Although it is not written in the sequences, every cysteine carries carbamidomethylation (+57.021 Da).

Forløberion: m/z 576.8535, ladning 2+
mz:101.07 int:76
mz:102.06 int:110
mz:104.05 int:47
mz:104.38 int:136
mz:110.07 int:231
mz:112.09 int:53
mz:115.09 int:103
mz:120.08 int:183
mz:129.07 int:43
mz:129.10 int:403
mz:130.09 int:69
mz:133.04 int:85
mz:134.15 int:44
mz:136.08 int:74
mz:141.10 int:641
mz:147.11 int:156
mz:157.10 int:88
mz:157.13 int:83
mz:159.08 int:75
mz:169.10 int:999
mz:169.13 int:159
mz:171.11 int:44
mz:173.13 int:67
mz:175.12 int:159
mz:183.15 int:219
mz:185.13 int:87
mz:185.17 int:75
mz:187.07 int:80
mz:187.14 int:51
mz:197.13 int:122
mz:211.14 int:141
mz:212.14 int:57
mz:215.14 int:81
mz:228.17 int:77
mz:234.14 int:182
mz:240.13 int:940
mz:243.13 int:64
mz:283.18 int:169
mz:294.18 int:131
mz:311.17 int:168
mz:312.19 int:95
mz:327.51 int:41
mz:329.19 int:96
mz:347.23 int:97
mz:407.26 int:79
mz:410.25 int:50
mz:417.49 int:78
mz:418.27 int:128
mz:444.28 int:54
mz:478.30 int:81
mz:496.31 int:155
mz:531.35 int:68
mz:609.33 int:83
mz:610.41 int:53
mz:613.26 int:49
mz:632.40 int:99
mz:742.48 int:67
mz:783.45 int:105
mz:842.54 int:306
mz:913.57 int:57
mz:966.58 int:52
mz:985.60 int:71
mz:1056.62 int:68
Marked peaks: y1 +K 147.11 | y2 +S 234.14 | y3 +L 347.23 | y4 +A 418.27 | y5 +L 531.35 | y6 +T 632.40 | y8 +PL 842.54 | y9 +A 913.57 | b2 +PA 169.10 | b3 +A 240.13 | b4 +A 311.17 | y1-H2O 129.10 | y1-NH3 130.09 | a2 141.10 | a3 212.14 | a4 283.18 | internal-LA-CO 157.13 | internal-PL-CO 183.15 | internal-LA 185.13 | internal-LT-CO 187.14 | internal-LT-H2O 197.13 | internal-PL 211.14 | internal-LT 215.14 | internal-PLT-H2O 294.18 | internal-PLT 312.19 | internal-PLTLA 496.31
Possible identities:
1) PAAAPLTLALSK - secure, 99%
Mods: none
Mass error: +0.9 ppm
Matched intensity: 65%
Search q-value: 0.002
Protein match: ATP phosphoribosyltransferase (hisG, Q7WDY5)
Organism: Bordetella bronchiseptica
Peptide ends: one end was not made by the enzyme

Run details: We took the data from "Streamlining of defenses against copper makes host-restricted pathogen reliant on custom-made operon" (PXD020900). Taxonomy: Bordetella bronchiseptica. Recorded for this sample: material: cells; medium: Stainer-Scholte medium. Enzymatic digestion was performed using trypsin. MS instrument: Q Exactive.